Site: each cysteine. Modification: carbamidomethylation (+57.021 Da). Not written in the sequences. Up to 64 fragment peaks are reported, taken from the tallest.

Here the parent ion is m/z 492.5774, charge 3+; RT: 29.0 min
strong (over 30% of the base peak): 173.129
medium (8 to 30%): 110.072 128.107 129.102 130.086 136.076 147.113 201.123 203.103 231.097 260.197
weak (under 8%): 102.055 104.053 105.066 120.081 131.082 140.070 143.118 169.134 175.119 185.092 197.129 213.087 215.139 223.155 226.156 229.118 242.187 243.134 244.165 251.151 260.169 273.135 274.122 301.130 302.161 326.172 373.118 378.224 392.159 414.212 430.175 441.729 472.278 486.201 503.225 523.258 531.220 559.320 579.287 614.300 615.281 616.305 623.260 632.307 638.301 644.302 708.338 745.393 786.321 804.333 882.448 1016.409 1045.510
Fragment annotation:
m/z 102.055: E immonium
m/z 110.072: H immonium
m/z 129.102: y1-H2O
m/z 130.086: y1-NH3
m/z 136.076: Y immonium
m/z 147.113: y1
m/z 173.129: a2
m/z 185.092: internal PD-CO
m/z 197.129: internal LT-H2O
m/z 201.123: b2
m/z 203.103: internal TE-CO
m/z 213.087: internal PD
m/z 215.139: internal LT
m/z 223.155: internal HI-CO
m/z 229.118: internal DL
m/z 231.097: internal TE
m/z 242.187: y2-H2O
m/z 251.151: internal HI
m/z 260.197: y2
m/z 273.135: internal YH-CO
m/z 274.122: internal IC
m/z 301.130: internal YH
m/z 326.172: internal PDL
m/z 373.118: internal CPD
m/z 414.212: internal YHI
m/z 430.175: internal EYH
m/z 441.729: y7++
m/z 472.278: y4
m/z 486.201: internal ICPD
m/z 523.258: y8++
m/z 531.220: internal TEYH
m/z 614.300: y5-H2O
m/z 615.281: y5-NH3
m/z 632.307: y5
m/z 638.301: y10++
m/z 745.393: y6
m/z 882.448: y7
m/z 1045.510: y8
Interpretation: SLTEYHICPDLK
Probability: 0.50
Not ruled out: SITEYHICPDLK, 0.50
Precursor neutral mass: 1474.710 Da

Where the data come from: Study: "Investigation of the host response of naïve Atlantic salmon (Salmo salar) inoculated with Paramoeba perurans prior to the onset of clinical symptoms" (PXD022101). Biological source: Salmo salar. Recorded for this sample: material: blood serum. Enzyme: trypsin. Tandem mass spectra were obtained on Q Exactive by means of HCD fragmentation.